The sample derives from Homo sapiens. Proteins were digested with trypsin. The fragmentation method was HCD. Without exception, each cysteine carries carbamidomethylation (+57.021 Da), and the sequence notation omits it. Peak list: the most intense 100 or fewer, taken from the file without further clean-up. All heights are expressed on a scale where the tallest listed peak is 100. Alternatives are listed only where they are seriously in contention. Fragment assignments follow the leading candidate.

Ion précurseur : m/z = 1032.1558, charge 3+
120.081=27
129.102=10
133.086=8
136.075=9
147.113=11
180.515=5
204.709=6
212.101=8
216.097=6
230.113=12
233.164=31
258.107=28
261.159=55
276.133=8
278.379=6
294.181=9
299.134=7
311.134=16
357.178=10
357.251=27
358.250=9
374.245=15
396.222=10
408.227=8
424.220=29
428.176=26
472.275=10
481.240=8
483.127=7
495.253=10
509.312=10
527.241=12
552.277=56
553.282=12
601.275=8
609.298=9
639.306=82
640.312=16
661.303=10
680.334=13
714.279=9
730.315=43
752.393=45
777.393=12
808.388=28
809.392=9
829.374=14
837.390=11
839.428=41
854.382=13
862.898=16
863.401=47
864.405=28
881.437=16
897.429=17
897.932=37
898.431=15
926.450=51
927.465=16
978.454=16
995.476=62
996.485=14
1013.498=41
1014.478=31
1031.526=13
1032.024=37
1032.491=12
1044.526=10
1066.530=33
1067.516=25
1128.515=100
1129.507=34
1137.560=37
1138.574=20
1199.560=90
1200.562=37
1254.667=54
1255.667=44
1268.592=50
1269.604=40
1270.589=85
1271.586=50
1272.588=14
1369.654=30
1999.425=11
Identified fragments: 1128.515 -> y11; 1199.560 -> y12; 1270.589 -> y13; 639.306 -> y6; 995.476 -> b8; 552.277 -> y5; 261.159 -> b2; 926.450 -> y9; 1271.586 -> y13 isotope; 752.393 -> b6; 730.315 -> PNNFQE internal; 1013.498 -> y10; 839.428 -> y8; 1200.562 -> y12 isotope; 233.164 -> a2; 1369.654 -> y14; 258.107 -> QE internal; 120.081 -> Imm-F; 881.437 -> b7; 640.312 -> y6 isotope; 978.454 -> b8-NH3; 374.245 -> b3; 996.485 -> b8 isotope; 1272.588 -> y13 2nd isotope; 230.113 -> QE-CO internal; 553.282 -> y5 isotope; 147.113 -> y1; 495.253 -> y4; 129.102 -> y1-H2O; 357.178 -> QEV internal; 294.181 -> y2; 136.075 -> Imm-Y; 276.133 -> FQ internal; 601.275 -> PNNFQ internal; 212.101 -> NP internal; 408.227 -> y3; 216.097 -> TN internal
Rank 1: FLLYTNENPNNFQEVAADSSSISGSNFK isolated at M+1 (90%)
Modifications: none; Elemental formula: C136H201N35O48; Monoisotopic mass: 3092.4363 Da; Intensity explained: 55%; Taxon: Homo sapiens; Precursor neutral mass: 3093.446 Da (M+1 peak); Order not fixed by the main ion series: F1-L2, Y4-N6, P9-E14, S21-I22